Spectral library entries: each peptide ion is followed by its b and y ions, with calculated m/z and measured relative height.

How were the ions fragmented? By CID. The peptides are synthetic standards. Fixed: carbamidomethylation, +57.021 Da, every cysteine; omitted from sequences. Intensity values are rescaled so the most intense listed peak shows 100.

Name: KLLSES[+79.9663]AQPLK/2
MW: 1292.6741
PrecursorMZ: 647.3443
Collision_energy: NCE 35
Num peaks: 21
242.186 6 b2
260.197 4 y2
355.270 10 b3
357.250 100 y3
442.302 8 b4
469.223 6 b8^2
485.308 6 y4
556.345 40 y5
571.345 19 b5
574.292 2 b10^2
583.297 7 y10^2
723.344 21 y6
738.343 3 b6
809.380 7 b7
852.386 5 y7
937.439 79 b8
939.418 37 y8
1034.492 5 b9
1052.502 34 y9
1147.576 17 b10
1165.586 29 y10

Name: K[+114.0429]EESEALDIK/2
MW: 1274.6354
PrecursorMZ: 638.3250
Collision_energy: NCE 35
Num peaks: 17
260.197 53 y2
372.188 23 b2
375.224 22 y3
488.308 14 y4
501.230 24 b3
508.730 2 b8^2
559.345 26 y5
588.262 5 b4
688.388 12 y6
717.305 15 b5
775.420 44 y7
788.342 13 b6
901.426 29 b7
904.462 100 y8
1016.453 84 b8
1033.505 15 y9
1129.537 22 b9

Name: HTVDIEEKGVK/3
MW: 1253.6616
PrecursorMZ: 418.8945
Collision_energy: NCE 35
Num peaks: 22
147.113 3 y1
216.152 2 y4^2
239.114 4 b2
280.674 7 y5^2
303.203 6 y3
345.195 1 y6^2
401.737 100 y7^2
412.693 16 b7^2
431.298 3 y4
453.209 33 b4
459.251 2 y8^2
476.740 2 b8^2
505.251 3 b9^2
508.785 8 y9^2
554.785 12 b10^2
559.309 14 y10^2
560.340 14 y5
566.293 8 b5
689.383 7 y6
695.336 7 b6
824.378 3 b7
917.494 1 y8

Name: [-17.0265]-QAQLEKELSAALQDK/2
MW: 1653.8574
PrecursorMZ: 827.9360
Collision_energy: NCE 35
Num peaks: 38
262.140 27 y2
311.135 81 b3
366.698 1 y7^2
390.198 13 y3
405.703 2 b7^2
423.240 4 y8^2
424.219 32 b4
487.761 2 y9^2
503.282 32 y4
505.761 13 b9^2
541.280 16 b10^2
551.809 12 y10^2
553.262 25 b5
574.320 44 y5
576.798 5 b11^2
616.330 10 y11^2
633.340 3 b12^2
645.357 41 y6
672.872 26 y12^2
681.357 15 b6
697.370 16 b13^2
732.389 81 y7
736.901 100 y13^2
754.883 8 b14^2
772.420 10 y14^2
810.399 77 b7
845.473 58 y8
923.483 27 b8
974.515 89 y9
1010.515 8 b9
1081.552 6 b10
1102.610 90 y10
1152.589 12 b11
1231.653 26 y11
1265.674 10 b12
1344.737 7 y12
1393.732 11 b13
1508.759 27 b14

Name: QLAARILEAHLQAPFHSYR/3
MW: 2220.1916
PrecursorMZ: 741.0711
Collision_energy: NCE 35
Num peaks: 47
242.150 3 b2
281.640 3 y4^2
313.187 3 b3
327.208 2 b6^2
338.182 4 y2
355.174 3 y5^2
384.224 3 b4
403.701 5 y6^2
425.214 6 y3
439.219 7 y7^2
448.272 4 b8^2
483.790 3 b9^2
503.249 3 y8^2
540.325 6 b5
552.320 42 b10^2
559.791 25 y9^2
562.273 9 y4
608.862 32 b11^2
628.320 20 y10^2
653.409 12 b6
663.839 100 y11^2
672.891 45 b12^2
708.410 63 b13^2
709.342 42 y5
756.936 3 b14^2
766.493 7 b7
784.902 1 y13^2
806.394 87 y6
830.470 7 b15^2
841.444 3 y14^2
877.432 49 y7
895.536 45 b8
899.000 12 b16^2
919.495 9 y15^2
942.516 7 b17^2
955.013 3 y16^2
966.573 34 b9
990.532 30 y17^2
1005.490 65 y8
1024.047 3 b18^2
1047.074 8 y18^2
1103.632 13 b10
1118.574 25 y9
1216.716 3 b11
1255.633 2 y10
1326.670 3 y11
1415.812 1 b13